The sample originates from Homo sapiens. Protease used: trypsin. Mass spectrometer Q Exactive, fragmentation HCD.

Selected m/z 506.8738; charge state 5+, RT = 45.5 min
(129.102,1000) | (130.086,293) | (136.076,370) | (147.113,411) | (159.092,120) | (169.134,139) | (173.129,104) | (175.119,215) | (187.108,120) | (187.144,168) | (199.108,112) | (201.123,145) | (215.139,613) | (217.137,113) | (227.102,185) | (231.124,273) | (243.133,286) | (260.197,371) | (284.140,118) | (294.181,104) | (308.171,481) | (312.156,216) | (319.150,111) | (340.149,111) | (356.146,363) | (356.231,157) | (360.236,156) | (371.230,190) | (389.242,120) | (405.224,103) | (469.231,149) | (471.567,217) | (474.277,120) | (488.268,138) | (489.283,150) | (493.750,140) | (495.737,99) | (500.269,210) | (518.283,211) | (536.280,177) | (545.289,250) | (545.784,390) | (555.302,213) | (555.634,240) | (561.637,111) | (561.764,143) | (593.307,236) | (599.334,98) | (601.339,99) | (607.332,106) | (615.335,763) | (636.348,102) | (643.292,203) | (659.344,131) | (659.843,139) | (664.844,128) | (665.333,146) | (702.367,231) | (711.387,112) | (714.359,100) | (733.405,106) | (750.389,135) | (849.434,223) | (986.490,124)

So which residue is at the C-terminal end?
Residue: lysine (K).

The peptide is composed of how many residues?
21 residues.

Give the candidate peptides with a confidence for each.
- LEKDRFSVNLDVKHFSPEELK (confident, 99%)

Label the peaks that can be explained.
129.102 y1-18, 130.086 y1-17, 147.113 y1, 187.108 int SV, 199.108 int PE-28, 215.139 a2, 227.102 int PE, 243.133 b2, 260.197 y2, 308.171 y5^2, 356.146 int PEE, 371.230 b3, 389.242 y3, 405.224 y10^3, 469.231 b4-17, 488.268 b8^2, 493.750 y8^2, 500.269 y4-18, 518.283 y4, 536.280 b9-18^2, 545.289 b9^2, 607.332 y10^2, 615.335 y5, 659.344 b11^2, 659.843 b11^2 iso1, 664.844 y11^2, 702.367 y6, 849.434 y7, 986.490 y8

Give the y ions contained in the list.
y1, y2, y3, y4, y5, y6, y7, y8, y10 and y11.

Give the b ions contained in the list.
b2, b3, b8, b9 and b11.